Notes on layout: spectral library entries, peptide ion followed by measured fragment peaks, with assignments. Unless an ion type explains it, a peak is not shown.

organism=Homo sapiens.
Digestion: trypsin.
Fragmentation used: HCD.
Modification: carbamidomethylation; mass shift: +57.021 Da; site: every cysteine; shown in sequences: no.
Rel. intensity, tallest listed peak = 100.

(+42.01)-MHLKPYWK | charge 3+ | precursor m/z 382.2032
pic 110.071 / 98 <immonium H>
pic 129.102 / 100 <y1-H2O>
pic 130.086 / 20 <y1-NH3>
pic 136.075 / 6 <immonium Y>
pic 146.064 / 41 <a1>
pic 147.112 / 23 <y1>
pic 159.091 / 22 <immonium W>
pic 174.058 / 9 <b1>
pic 297.157 / 45 <y4 2+>
pic 311.117 / 81 <b2>
pic 316.166 / 10 <y2-NH3>
pic 324.520 / 84 <y7 3+>
pic 333.192 / 44 <y2>
pic 361.203 / 7 <y5 2+>
pic 379.244 / 8 <internal-HLK>
pic 424.202 / 18 <b3>
pic 447.204 / 7 <internal-PYW>
pic 486.278 / 36 <y7 2+>
pic 496.255 / 19 <y3>
pic 593.307 / 71 <y4>
pic 721.407 / 18 <y5>
Conf.: 0.99

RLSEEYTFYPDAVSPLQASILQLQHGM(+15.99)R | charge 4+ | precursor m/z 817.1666
pic 284.124 / 31 <internal-PDA>
pic 315.176 / 5 <y3-CH4SO>
pic 339.203 / 7 <internal-PLQ>
pic 355.198 / 13 <internal-AVSP>
pic 379.174 / 7 <y3>
pic 383.193 / 12 <internal-PDAV>
pic 431.209 / 15 <b7-H2O 2+>
pic 440.213 / 7 <b7 2+>
pic 452.236 / 6 <y4-CH4SO>
pic 504.744 / 6 <b8-H2O 2+>
pic 516.235 / 11 <y4>
pic 615.311 / 15 <b5>
pic 644.292 / 11 <y5>
pic 693.034 / 16 <y19 3+>
pic 693.372 / 23 <y19 3+ isotope>
pic 747.400 / 5 <y20 3+>
pic 757.381 / 11 <y6>
pic 772.443 / 7 <y14-CH4SO 2+>
pic 772.945 / 8 <y14-CH4SO 2+ isotope>
pic 778.372 / 14 <b6>
pic 804.439 / 34 <y14 2+>
pic 847.955 / 37 <y15 2+>
pic 851.423 / 7 <a7>
pic 861.411 / 43 <b7-H2O>
pic 879.424 / 39 <b7>
pic 885.434 / 13 <y7>
pic 897.493 / 9 <y16 2+>
pic 897.990 / 15 <y16 2+ isotope>
pic 933.012 / 14 <y17 2+>
pic 990.522 / 14 <y18 2+>
pic 998.504 / 45 <y8>
pic 1007.052 / 19 <y19-CH4SO 2+>
pic 1026.491 / 100 <b8>
pic 1030.545 / 5 <y19-NH3 2+>
pic 1039.050 / 56 <y19 2+>
pic 1039.549 / 79 <y19 2+ isotope>
pic 1111.603 / 5 <y9>
pic 1120.584 / 5 <y20 2+>
pic 1134.638 / 8 <y10-CH4SO>
pic 1161.558 / 39 <a9>
pic 1189.555 / 68 <b9>
pic 1198.641 / 12 <y10>
pic 1205.676 / 9 <y11-CH4SO>
pic 1269.669 / 11 <y11>
pic 1397.746 / 5 <y12>
pic 1401.617 / 5 <b11>
pic 1543.878 / 8 <y14-CH4SO>
pic 1607.885 / 11 <y14>
Conf.: 0.99